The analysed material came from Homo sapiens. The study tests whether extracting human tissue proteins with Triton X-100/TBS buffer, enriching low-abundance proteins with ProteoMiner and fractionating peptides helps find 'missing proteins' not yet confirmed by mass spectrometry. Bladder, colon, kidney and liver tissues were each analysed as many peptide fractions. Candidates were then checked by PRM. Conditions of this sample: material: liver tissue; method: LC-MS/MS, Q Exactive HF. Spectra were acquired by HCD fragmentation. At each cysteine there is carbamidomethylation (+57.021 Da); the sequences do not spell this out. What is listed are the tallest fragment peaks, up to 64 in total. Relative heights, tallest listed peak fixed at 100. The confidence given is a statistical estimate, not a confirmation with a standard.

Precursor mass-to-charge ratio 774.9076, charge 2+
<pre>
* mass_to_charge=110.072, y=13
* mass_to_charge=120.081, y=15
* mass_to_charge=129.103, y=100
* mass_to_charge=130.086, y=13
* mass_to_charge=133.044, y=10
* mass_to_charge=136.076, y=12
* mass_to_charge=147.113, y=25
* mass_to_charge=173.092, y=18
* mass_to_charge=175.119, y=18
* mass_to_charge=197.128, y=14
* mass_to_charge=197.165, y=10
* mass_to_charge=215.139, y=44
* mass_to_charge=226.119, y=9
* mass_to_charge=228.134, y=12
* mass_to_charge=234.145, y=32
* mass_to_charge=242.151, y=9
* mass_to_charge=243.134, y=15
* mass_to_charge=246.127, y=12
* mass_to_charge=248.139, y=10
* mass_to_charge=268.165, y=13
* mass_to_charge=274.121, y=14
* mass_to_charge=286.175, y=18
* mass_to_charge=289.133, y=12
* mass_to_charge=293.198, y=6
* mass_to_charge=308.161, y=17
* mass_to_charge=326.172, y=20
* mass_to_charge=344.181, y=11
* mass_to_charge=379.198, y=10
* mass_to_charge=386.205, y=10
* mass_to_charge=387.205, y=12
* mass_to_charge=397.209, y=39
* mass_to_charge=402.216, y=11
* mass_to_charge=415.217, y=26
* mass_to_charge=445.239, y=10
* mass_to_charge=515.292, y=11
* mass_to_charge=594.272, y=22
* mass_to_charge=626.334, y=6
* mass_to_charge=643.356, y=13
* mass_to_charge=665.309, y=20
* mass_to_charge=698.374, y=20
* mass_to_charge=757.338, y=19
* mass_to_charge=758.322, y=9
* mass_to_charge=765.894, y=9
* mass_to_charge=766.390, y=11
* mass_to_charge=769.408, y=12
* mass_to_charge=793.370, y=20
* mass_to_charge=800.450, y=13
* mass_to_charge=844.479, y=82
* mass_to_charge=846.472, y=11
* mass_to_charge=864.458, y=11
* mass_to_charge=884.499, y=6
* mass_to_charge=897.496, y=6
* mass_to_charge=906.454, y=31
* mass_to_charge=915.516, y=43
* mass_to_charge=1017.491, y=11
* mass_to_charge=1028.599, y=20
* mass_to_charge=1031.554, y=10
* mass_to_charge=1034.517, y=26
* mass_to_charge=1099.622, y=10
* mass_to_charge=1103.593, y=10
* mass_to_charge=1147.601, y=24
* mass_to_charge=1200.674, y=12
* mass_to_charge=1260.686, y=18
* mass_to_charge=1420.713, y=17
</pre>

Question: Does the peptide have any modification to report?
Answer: No reportable modification.

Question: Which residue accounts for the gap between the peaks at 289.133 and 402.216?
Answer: The difference is 113.083, which corresponds to leucine or isoleucine (L/I), residue mass 113.084.

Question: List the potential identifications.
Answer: KCLLQIQASSGESK, probability 0.99

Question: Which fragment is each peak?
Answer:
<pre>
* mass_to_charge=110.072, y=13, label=?
* mass_to_charge=120.081, y=15, label=?
* mass_to_charge=129.103, y=100, label=y1-18
* mass_to_charge=130.086, y=13, label=y1-17
* mass_to_charge=133.044, y=10, label=Imm-C(cam)
* mass_to_charge=136.076, y=12, label=?
* mass_to_charge=147.113, y=25, label=y1
* mass_to_charge=173.092, y=18, label=?
* mass_to_charge=175.119, y=18, label=?
* mass_to_charge=197.128, y=14, label=?
* mass_to_charge=197.165, y=10, label=?
* mass_to_charge=215.139, y=44, label=?
* mass_to_charge=226.119, y=9, label=?
* mass_to_charge=228.134, y=12, label=?
* mass_to_charge=234.145, y=32, label=y2
* mass_to_charge=242.151, y=9, label=?
* mass_to_charge=243.134, y=15, label=?
* mass_to_charge=246.127, y=12, label=?
* mass_to_charge=248.139, y=10, label=?
* mass_to_charge=268.165, y=13, label=?
* mass_to_charge=274.121, y=14, label=?
* mass_to_charge=286.175, y=18, label=?
* mass_to_charge=289.133, y=12, label=b2
* mass_to_charge=293.198, y=6, label=?
* mass_to_charge=308.161, y=17, label=?
* mass_to_charge=326.172, y=20, label=?
* mass_to_charge=344.181, y=11, label=?
* mass_to_charge=379.198, y=10, label=?
* mass_to_charge=386.205, y=10, label=?
* mass_to_charge=387.205, y=12, label=int(CLL)
* mass_to_charge=397.209, y=39, label=?
* mass_to_charge=402.216, y=11, label=b3
* mass_to_charge=415.217, y=26, label=?
* mass_to_charge=445.239, y=10, label=?
* mass_to_charge=515.292, y=11, label=b4
* mass_to_charge=594.272, y=22, label=y6
* mass_to_charge=626.334, y=6, label=b5-17
* mass_to_charge=643.356, y=13, label=b5
* mass_to_charge=665.309, y=20, label=y7
* mass_to_charge=698.374, y=20, label=?
* mass_to_charge=757.338, y=19, label=?
* mass_to_charge=758.322, y=9, label=?
* mass_to_charge=765.894, y=9, label=p-18(2+)
* mass_to_charge=766.390, y=11, label=p-17(2+)
* mass_to_charge=769.408, y=12, label=?
* mass_to_charge=793.370, y=20, label=y8
* mass_to_charge=800.450, y=13, label=?
* mass_to_charge=844.479, y=82, label=?
* mass_to_charge=846.472, y=11, label=?
* mass_to_charge=864.458, y=11, label=?
* mass_to_charge=884.499, y=6, label=b7
* mass_to_charge=897.496, y=6, label=?
* mass_to_charge=906.454, y=31, label=y9
* mass_to_charge=915.516, y=43, label=?
* mass_to_charge=1017.491, y=11, label=y10-17
* mass_to_charge=1028.599, y=20, label=?
* mass_to_charge=1031.554, y=10, label=?
* mass_to_charge=1034.517, y=26, label=y10
* mass_to_charge=1099.622, y=10, label=?
* mass_to_charge=1103.593, y=10, label=?
* mass_to_charge=1147.601, y=24, label=y11
* mass_to_charge=1200.674, y=12, label=?
* mass_to_charge=1260.686, y=18, label=y12
* mass_to_charge=1420.713, y=17, label=y13
</pre>

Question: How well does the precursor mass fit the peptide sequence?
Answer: By calculation the m/z is 774.9061, which means an error of +1.9 ppm.